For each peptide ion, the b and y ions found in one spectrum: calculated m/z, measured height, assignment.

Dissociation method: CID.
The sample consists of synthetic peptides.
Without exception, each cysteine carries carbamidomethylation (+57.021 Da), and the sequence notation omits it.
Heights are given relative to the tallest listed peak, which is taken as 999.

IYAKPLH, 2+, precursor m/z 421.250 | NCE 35
156.077 120 y1
277.155 250 b2
283.176 40 y5++
348.192 50 b3
364.708 400 y6++
366.214 180 y3
476.287 20 b4
494.309 110 y4
565.346 999 y5
573.340 10 b5
686.424 170 b6
728.409 170 y6

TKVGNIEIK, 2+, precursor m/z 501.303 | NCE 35
230.150 200 b2
260.197 150 y2
329.218 120 b3
371.708 20 b7++
386.240 20 b4
389.239 20 y3
450.779 100 y8++
613.367 30 b6
616.366 40 y5
673.388 430 y6
742.409 230 b7
772.456 999 y7
855.493 80 b8

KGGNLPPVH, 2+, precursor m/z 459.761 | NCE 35
156.077 460 y1
225.129 20 y4++
243.145 10 b3
255.145 30 y2
284.166 20 b6++
332.692 20 b7++
352.198 70 y3
357.188 30 b4
367.203 60 y7++
382.227 20 b8++
395.714 10 y8++
449.251 410 y4
470.272 120 b5
562.335 40 y5
567.325 40 b6
664.378 30 b7
676.378 20 y6
733.399 60 y7
763.446 999 b8
790.421 210 y8

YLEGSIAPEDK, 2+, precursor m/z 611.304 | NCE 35
262.140 50 y2
277.155 260 b2
391.182 10 y3
406.197 110 b3
463.219 50 b4
473.230 20 y9++
488.235 589 y4
529.772 40 y10++
550.251 50 b5
559.272 839 y5
663.335 210 b6
672.356 170 y6
734.372 200 b7
759.388 130 y7
816.410 460 y8
945.452 999 y9
960.467 60 b9
1058.536 30 y10
1075.494 40 b10

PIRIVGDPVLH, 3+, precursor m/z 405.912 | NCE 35
156.077 250 y1
184.126 20 b3++
211.144 30 b2
233.145 290 y4++
240.668 40 b4++
269.161 100 y2
290.658 160 y5++
318.713 20 b6++
319.169 30 y6++
367.245 80 b3
368.229 70 y3
376.227 999 b7++
424.753 150 b8++
465.282 579 y4
474.287 240 b9++
480.329 70 b4
503.296 310 y9++
530.829 90 b10++
559.838 240 y10++
579.398 60 b5
580.309 50 y5
636.419 40 b6
637.330 170 y6
751.446 170 b7
848.499 30 b8
849.483 20 y8
947.567 110 b9

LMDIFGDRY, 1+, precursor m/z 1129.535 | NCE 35
338.182 100 y2
360.159 20 b3
510.231 10 y4
657.299 40 y5
770.383 999 y6
792.360 10 b7
885.410 80 y7
948.461 130 b8

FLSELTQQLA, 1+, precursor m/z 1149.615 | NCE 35
459.256 40 y4
560.304 50 y5
590.318 40 b5
673.388 80 y6
691.366 40 b6
802.430 50 y7
819.425 140 b7
889.463 40 y8
947.483 430 b8
1060.567 999 b9

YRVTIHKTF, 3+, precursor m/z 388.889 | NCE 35
166.086 230 y1
260.648 160 b4++
267.134 829 y2
317.190 30 b5++
320.172 80 b2
323.190 120 y5++
373.713 839 y6++
395.229 100 y3
419.240 80 b3
423.248 20 y7++
449.767 999 b7++
500.290 619 b8++
501.298 370 y8++
520.288 579 b4
532.288 609 y4
633.372 340 b5
645.372 60 y5
770.431 110 b6

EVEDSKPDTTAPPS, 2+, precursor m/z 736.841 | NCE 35
300.155 619 y3
371.193 30 y4
473.188 20 b4
560.220 50 b5
587.267 30 b11++
622.786 40 y12++
635.794 60 b12++
672.320 50 y13++
684.320 370 b13++
688.315 100 y7
785.368 130 y8
900.395 10 b8
913.463 50 y9
1000.495 30 y10
1001.442 30 b9
1102.490 40 b10
1115.521 40 y11
1173.527 999 b11
1244.564 20 y12
1270.580 10 b12

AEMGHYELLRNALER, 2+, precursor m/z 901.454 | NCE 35
304.162 10 y2
417.246 20 y3
488.283 30 y4
522.745 20 b9++
526.208 80 b5
557.322 20 y9++
600.795 30 b10++
602.326 60 y5
638.854 60 y10++
657.817 40 b11++
689.271 80 b6
693.335 90 b12++
707.383 50 y11++
735.894 80 y12++
749.877 50 b13++
758.427 20 y6
801.414 999 y13++
814.398 150 b14++
818.314 110 b7
865.936 70 y14++
871.511 370 y7
931.398 50 b8
984.595 80 y8
1044.482 50 b9
1113.637 20 y9
1200.583 40 b10
1276.701 10 y10
1314.626 10 b11
1498.747 20 b13
1627.790 210 b14

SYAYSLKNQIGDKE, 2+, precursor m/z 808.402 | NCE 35
251.103 158 b2
276.155 168 y2
322.140 284 b3
391.182 105 y3
448.204 368 y4
485.203 84 b4
522.788 42 y9++
528.261 95 b9++
561.288 305 y5
566.304 221 y10++
572.235 63 b5
584.803 32 b10++
613.314 21 b11++
647.836 252 y11++
683.354 999 y12++
685.319 147 b6
689.346 95 y6
734.875 179 b13++
764.886 200 y13++
813.414 32 b7
927.457 147 b8
931.484 515 y8
1044.568 337 y9
1055.516 273 b9
1131.600 641 y10
1168.600 568 b10
1225.621 95 b11
1294.664 231 y11
1340.648 536 b12
1365.701 95 y12

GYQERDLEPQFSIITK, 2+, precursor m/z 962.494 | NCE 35
361.245 60 y3
474.329 30 y4
544.754 10 b9++
561.361 60 y5
608.783 30 b10++
634.294 30 b5
682.318 120 b11++
708.429 70 y6
723.901 100 y12++
725.833 110 b12++
749.321 130 b6
782.376 90 b13++
788.422 20 y13++
838.918 70 b14++
852.452 20 y14++
862.405 130 b7
889.441 70 b15++
933.540 579 y8
991.448 999 b8
1062.583 60 y9
1088.501 10 b9
1175.667 70 y10
1216.559 100 b10
1290.694 30 y11
1363.628 120 b11
1446.795 10 y12
1450.660 70 b12
1563.744 200 b13
1676.828 190 b14
1777.875 30 b15